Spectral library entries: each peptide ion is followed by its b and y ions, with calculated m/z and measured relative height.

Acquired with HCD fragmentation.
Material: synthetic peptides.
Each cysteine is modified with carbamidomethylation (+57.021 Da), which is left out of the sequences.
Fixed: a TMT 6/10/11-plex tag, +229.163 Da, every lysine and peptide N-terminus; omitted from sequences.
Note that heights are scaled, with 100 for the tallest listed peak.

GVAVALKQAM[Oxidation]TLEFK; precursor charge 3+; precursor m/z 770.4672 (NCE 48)
287.192 70 b1
376.276 75 y1
386.260 76 b2
457.297 100 b3
523.344 37 y2
549.376 27 b7^2+
556.366 70 b4
613.405 11 b8^2+
627.403 67 b5
648.924 7 b9^2+
652.387 15 y3
740.487 21 b6
765.471 24 y4
785.457 3 y9^2+
866.518 5 y5

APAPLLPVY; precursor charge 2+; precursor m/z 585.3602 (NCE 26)
281.150 2 y2
301.207 2 b1
378.202 35 y3
469.297 4 b3
491.286 2 y4
679.434 27 b5
792.518 100 b6
988.639 1 b8

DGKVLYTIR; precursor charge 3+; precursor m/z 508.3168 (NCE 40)
175.119 100 y1
288.203 9 y2
345.197 20 b1
380.242 18 b3^2+
389.251 7 y3
402.219 4 b2
429.776 47 b4^2+
486.318 74 b5^2+
552.314 11 y4
561.366 2 y7^2+
567.850 51 b6^2+
589.877 36 y8^2+
618.374 23 b7^2+
665.398 13 y5
759.477 2 b3
764.466 8 y6
971.629 2 b5
1134.692 1 b6

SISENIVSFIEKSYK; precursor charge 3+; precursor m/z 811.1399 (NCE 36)
317.202 50 b1
376.276 50 y1
430.286 33 b2
492.318 50 y4^2+
517.318 17 b3
539.339 33 y2
556.839 33 y5^2+
613.381 17 y6^2+
626.371 50 y3
646.361 33 b4
686.916 17 y7^2+
730.432 50 y8^2+
760.404 100 b5
779.966 33 y9^2+
836.508 17 y10^2+
873.488 67 b6
893.529 17 y11^2+
903.524 50 b12^2+
972.556 33 b7
983.629 33 y4
1001.567 50 y13^2+
1058.109 17 y14^2+
1059.588 33 b8
1112.672 50 y5
1225.756 33 y6
1459.856 33 y8
1558.925 17 y9

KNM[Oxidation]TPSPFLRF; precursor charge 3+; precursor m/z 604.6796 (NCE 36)
166.086 11 y1
294.218 22 b1^2+
322.187 6 y2
340.200 6 y5^2+
351.239 28 b2^2+
424.757 17 b3^2+
432.242 6 y7^2+
435.271 6 y3
475.281 31 b4^2+
567.323 50 b6^2+
582.340 3 y4
587.428 6 b1
679.393 28 y5
689.384 28 b8^2+
745.926 8 b9^2+
766.425 11 y6
863.477 100 y7
964.525 11 y8

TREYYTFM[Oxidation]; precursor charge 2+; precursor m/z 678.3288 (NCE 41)
166.053 100 y1
313.122 33 y2
331.218 23 b1
390.216 38 b4^2+
471.748 54 b5^2+
487.319 18 b2
522.272 49 b6^2+
595.806 15 b7^2+
616.362 23 b3
779.425 44 b4
942.488 36 b5
1043.536 26 b6